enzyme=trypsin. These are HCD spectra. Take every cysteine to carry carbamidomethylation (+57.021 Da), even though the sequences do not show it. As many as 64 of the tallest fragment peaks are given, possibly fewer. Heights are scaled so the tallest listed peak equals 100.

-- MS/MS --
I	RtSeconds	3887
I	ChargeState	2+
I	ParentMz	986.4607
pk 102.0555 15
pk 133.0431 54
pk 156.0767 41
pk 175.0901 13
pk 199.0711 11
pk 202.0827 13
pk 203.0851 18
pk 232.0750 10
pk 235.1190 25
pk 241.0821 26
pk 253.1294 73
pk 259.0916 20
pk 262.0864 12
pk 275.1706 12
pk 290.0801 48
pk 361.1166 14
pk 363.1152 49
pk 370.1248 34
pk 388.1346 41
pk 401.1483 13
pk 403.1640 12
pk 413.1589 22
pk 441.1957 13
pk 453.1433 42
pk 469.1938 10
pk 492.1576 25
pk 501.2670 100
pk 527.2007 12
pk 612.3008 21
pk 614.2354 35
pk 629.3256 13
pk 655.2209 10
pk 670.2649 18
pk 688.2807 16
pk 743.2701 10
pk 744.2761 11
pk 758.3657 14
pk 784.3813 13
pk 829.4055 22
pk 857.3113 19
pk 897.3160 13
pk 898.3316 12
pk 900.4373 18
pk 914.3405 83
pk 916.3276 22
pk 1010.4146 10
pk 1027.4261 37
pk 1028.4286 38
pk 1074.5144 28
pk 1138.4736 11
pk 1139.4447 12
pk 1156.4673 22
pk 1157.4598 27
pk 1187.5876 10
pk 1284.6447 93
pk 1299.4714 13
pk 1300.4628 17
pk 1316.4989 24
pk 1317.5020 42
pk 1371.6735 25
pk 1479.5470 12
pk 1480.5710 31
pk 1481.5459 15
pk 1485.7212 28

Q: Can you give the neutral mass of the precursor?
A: Evaluating 2 × (m/z − 1.00728) gives 1970.907 Da.

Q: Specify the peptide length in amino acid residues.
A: A total of 18 residues.

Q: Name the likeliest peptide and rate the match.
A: EEEVNSPLSSAAEQPEQK - confident

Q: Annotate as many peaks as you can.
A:
ion	m/z
y4	501.2670
y12	1284.6447
b3	388.1346
b3-H2O	370.1248
y10	1074.5144
y14	1485.7212
b2-H2O	241.0821
y13	1371.6735
y7	829.4055
y5-NH3	612.3008
b2	259.0916
y8	900.4373
b6-H2O	670.2649
b6	688.2807
a1	102.0555
y6	758.3657
y15-NH3 2+	784.3813
y5	629.3256
y2	275.1706
b4-H2O	469.1938
y11	1187.5876